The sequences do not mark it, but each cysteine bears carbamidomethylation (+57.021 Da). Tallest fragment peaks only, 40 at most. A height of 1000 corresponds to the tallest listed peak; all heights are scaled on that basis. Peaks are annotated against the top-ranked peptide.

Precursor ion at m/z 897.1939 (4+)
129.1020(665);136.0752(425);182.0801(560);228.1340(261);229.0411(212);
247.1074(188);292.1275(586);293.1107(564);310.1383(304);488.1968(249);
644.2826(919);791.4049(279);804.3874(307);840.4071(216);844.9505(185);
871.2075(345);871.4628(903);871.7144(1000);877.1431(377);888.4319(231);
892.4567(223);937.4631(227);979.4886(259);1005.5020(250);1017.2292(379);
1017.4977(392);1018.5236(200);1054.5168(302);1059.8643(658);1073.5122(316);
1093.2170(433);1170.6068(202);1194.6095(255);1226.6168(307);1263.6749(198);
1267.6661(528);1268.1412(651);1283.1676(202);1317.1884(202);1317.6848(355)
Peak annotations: y1 +Y 182.0801 | y2 +Q 310.1383 | b4 488.1968 | b6 +GV 644.2826 | b8 +PV 840.4071 | b17++ 937.4631 | b20++ +TGN 1073.5122 | b28+++ 1059.8643 | y2-H2O 292.1275 | y2-NH3 293.1107 | imm. Y 136.0752
Sequence: KEDDGVPVICQVEHPAVTGNLQTQRYLEVQY
Probability: 90%
Calculated monoisotopic mass: 3584.7569 Da; Precursor mass error: -2.9 ppm; Explained intensity: 33%; Bonds covered: 8 of 30; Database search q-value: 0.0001; Source protein: Cell adhesion molecule 1 (CADM1, Q9BY67); Species: Homo sapiens; Observed mass: 3584.746 Da; Order not shown by the fragments: K1-D4, G5-V6, P7-V8, I9-V17, T18-N20, L21-E28

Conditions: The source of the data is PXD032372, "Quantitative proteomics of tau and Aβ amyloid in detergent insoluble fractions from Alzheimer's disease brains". Sample from Homo sapiens. Sample details: material: frontal cortex; clinical group: Alzheimer's disease. Protease: Lys-N. The instrument was Orbitrap Eclipse, and the fragmentation method was HCD.